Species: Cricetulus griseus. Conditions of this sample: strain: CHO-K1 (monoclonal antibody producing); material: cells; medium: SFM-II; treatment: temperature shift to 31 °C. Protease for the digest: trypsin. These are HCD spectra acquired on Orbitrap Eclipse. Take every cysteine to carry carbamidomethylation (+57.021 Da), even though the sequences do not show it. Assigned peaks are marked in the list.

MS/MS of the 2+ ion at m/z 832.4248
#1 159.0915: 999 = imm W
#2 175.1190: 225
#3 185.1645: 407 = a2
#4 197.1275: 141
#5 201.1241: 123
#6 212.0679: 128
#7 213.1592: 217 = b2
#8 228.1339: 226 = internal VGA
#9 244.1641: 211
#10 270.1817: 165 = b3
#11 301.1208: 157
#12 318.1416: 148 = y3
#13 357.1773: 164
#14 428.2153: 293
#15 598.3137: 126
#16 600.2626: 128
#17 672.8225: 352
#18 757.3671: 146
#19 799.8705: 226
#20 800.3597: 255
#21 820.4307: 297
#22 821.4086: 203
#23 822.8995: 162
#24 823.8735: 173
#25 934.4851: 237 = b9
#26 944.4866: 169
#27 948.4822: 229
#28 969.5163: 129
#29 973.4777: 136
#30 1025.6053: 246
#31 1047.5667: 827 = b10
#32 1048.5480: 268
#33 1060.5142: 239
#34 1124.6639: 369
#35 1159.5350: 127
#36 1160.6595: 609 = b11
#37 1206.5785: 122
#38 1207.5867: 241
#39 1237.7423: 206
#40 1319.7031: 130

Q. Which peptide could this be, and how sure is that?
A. IVGAPMHDLLLWNNA
Posterior probability: 0.90